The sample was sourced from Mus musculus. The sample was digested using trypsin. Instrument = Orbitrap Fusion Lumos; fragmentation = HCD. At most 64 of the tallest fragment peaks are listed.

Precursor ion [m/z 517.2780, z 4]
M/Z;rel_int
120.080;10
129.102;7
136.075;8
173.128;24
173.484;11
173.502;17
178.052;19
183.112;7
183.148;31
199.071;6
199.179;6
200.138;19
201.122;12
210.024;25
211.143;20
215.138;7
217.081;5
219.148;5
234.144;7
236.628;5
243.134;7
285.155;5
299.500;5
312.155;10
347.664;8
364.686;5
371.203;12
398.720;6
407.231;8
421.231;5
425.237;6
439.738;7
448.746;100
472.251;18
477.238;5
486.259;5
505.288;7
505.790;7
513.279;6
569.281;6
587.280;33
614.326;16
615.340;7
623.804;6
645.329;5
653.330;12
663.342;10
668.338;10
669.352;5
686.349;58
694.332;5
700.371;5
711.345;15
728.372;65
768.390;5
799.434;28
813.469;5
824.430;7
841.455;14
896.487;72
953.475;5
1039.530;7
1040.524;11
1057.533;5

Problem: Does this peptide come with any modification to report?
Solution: Modifications to report: none.

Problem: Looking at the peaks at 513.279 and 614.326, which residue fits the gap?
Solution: The spacing comes out at 101.047. That corresponds to threonine (T), residue mass 101.048.

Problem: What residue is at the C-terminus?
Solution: Residue: lysine (K).

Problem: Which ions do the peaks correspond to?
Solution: 129.102 (y1-H2O), 173.128 (int SL-CO), 183.112 (int SL-H2O), 183.148 (int LP-CO), 199.071 (int ES-H2O), 200.138 (a2), 201.122 (int SL), 211.143 (int LP), 215.138 (int LE-CO), 217.081 (int ES), 234.144 (y2), 236.628 (y4++), 243.134 (int LE), 299.500 (y8+++), 364.686 (b6++), 371.203 (y3), 421.231 (b7++), 439.738 (y8-H2O++), 448.746 (y8++), 472.251 (y4), 477.238 (b8-NH3++), 505.288 (y9++), 505.790 (y9++ isotope), 513.279 (b4), 587.280 (y5), 614.326 (b5), 668.338 (y6-H2O), 686.349 (y6), 700.371 (a6), 711.345 (b6-NH3), 728.372 (b6), 799.434 (y7), 824.430 (b7-NH3), 841.455 (b7), 896.487 (y8), 953.475 (b8-NH3), 1057.533 (b9)

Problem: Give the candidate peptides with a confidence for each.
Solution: NLRETNLESLPLVDTHSK
Probability: 99%

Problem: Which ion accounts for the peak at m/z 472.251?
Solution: m/z 472.251 is assigned as y4, that is, the last 4 residues (THSK), charge 1+.